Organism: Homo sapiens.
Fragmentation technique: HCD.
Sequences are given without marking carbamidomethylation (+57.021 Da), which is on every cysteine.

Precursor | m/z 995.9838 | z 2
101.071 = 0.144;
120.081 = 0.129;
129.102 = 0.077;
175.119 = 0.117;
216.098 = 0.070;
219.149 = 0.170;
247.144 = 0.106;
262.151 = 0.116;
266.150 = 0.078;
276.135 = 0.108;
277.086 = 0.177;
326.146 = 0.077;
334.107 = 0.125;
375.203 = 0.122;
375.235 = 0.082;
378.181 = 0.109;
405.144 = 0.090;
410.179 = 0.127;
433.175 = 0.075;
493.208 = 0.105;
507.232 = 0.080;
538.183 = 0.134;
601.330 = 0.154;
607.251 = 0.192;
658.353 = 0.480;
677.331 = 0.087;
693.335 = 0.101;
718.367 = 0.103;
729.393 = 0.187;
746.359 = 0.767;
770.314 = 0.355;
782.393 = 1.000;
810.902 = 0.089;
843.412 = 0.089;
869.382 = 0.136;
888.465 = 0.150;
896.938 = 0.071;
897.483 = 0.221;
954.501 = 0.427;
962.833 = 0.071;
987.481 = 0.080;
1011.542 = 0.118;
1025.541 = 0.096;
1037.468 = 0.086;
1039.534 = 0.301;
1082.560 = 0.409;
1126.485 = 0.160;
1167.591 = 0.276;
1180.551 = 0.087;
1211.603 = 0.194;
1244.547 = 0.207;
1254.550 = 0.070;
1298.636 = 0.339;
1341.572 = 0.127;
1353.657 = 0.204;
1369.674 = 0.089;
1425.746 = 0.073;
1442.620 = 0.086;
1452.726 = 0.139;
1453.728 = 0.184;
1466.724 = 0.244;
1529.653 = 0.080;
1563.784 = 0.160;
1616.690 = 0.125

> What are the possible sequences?
GAAGGGGPPASEGAGPAAGPELSR (confidence 99%)

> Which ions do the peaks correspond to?
175.119 [y1] | 262.151 [y2] | 375.235 [y3] | 601.330 [y5] | 658.353 [y6] | 729.393 [y7] | 897.483 [y9] | 954.501 [y10] | 1025.541 [y11] | 1082.560 [y12] | 1211.603 [y13] | 1298.636 [y14] | 1369.674 [y15] | 1466.724 [y16] | 1563.784 [y17] | 782.393 [y17^2+] | 810.902 [y18^2+] | 693.335 [b10] | 1037.468 [b14] | 410.179 [b7-H2O] | 507.232 [b8-H2O] | 101.071 [a2] | 266.150 [internal-PPA]

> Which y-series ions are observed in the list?
y1, y2, y3, y5, y6, y7, y9, y10, y11, y12, y13, y14, y15, y16, y17 and y18.

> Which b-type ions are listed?
b10 and b14.

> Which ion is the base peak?
The peak at m/z 782.393 belongs to y17^2+, i.e. the last 17 residues (PPASEGAGPAAGPELSR), charge 2+.

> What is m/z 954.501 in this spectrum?
Peak at m/z 954.501, assigned y10: the last 10 residues (GPAAGPELSR), charge 1+.